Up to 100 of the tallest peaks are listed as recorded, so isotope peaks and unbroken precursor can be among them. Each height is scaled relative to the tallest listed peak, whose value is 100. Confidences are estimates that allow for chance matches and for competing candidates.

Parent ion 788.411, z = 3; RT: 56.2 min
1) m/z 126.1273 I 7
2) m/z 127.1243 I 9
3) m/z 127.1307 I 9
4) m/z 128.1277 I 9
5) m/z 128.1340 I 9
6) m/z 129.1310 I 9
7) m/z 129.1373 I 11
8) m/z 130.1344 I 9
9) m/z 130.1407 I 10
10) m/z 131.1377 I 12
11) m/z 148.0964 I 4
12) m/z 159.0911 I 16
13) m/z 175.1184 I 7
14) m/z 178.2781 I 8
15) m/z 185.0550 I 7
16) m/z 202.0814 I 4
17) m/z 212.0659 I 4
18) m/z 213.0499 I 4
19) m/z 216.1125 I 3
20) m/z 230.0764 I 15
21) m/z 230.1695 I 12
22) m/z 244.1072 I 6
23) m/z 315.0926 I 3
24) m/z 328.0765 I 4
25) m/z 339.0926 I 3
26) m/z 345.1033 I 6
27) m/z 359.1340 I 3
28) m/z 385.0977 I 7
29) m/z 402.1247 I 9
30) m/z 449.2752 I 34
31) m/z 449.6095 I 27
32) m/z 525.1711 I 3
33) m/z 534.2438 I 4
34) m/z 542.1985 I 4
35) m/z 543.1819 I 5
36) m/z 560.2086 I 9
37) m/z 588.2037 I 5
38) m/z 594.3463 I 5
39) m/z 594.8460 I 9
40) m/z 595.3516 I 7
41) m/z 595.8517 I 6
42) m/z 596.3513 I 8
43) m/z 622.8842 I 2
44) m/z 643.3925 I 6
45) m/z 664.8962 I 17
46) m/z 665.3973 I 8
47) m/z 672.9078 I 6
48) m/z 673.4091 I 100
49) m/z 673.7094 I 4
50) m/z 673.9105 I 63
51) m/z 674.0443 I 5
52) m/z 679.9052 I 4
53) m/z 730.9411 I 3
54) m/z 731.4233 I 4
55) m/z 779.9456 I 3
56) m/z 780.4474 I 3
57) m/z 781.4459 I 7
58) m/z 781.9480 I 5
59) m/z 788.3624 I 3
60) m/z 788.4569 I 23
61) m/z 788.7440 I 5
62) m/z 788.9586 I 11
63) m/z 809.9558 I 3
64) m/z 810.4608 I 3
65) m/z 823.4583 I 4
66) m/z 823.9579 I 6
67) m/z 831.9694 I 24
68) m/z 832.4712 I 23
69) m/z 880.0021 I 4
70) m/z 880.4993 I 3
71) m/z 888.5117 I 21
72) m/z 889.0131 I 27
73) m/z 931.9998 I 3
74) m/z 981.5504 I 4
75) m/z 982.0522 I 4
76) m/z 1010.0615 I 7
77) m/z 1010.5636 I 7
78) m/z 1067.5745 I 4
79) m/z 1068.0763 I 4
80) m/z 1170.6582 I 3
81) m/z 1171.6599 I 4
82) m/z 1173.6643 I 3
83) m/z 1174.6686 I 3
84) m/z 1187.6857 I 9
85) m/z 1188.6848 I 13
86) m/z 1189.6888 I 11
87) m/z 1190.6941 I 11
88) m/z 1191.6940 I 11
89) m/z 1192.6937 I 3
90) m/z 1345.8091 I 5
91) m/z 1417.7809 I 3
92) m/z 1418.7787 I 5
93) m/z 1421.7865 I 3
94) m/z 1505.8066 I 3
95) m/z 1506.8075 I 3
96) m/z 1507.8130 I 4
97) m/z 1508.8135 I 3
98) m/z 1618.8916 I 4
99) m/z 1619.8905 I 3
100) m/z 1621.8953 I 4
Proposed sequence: DNDGWITTDPK(tmt)K(tmt)QC(cam)AR (secure, 99%)
Intensity explained: 64%
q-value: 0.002
Precursor neutral mass: 2362.211 Da
Residues the ladder does not order: D1-N2, T8-D9, P10-K12, Q13-A15
Fragment ions: y1 at 175.1184, y4 at 534.2438, y7 at 1345.8091, y7^2+ at 673.4091, y9^2+ at 781.4459, y10^2+ at 831.9694, y11^2+ at 888.5117, y12^2+ at 981.5504, y13^2+ at 1010.0615, y13^3+ at 673.7094, y14^2+ at 1067.5745, b2 at 230.0764, b3 at 345.1033, b4 at 402.1247, b5 at 588.2037, y7-17^2+ at 664.8962, y10-17^2+ at 823.4583, y11-17^2+ at 880.0021, b2-18 at 212.0659, b2-17 at 213.0499, b3-17 at 328.0765, b4-17 at 385.0977, a2 at 202.0814, a5 at 560.2086, internal-GW-28 at 216.1125, internal-GW at 244.1072, internal-DGW at 359.1340, W immonium at 159.0911, tag ion at 230.1695, tag reporter at 126.1273, tag reporter at 127.1243, tag reporter at 127.1307, tag reporter at 128.1277, tag reporter at 128.1340, tag reporter at 129.1310, tag reporter at 129.1373, tag reporter at 130.1344, tag reporter at 130.1407, tag reporter at 131.1377, y7-17^2+ 13C at 665.3973, y7^2+ 13C at 673.9105, y13^3+ 13C at 674.0443, y9^2+ 13C at 781.9480, y10-17^2+ 13C at 823.9579, y10^2+ 13C at 832.4712, y11-17^2+ 13C at 880.4993, y11^2+ 13C at 889.0131, y12^2+ 13C at 982.0522, y13^2+ 13C at 1010.5636, y14^2+ 13C at 1068.0763

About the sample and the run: Species in the dataset: Canis lupus familiaris and Angiostrongylus vasorum. Recorded for this sample: material: plasma (citrate); health: healthy; tmt channels: Angiostrongylus vasorum ESP-treated and PBS control, 5 dogs each; extract: post-polymer N-terminal peptides (TAILS). The protein sample was treated with trypsin for digestion. Fragment spectra were generated by HCD and measured on Orbitrap Fusion Lumos.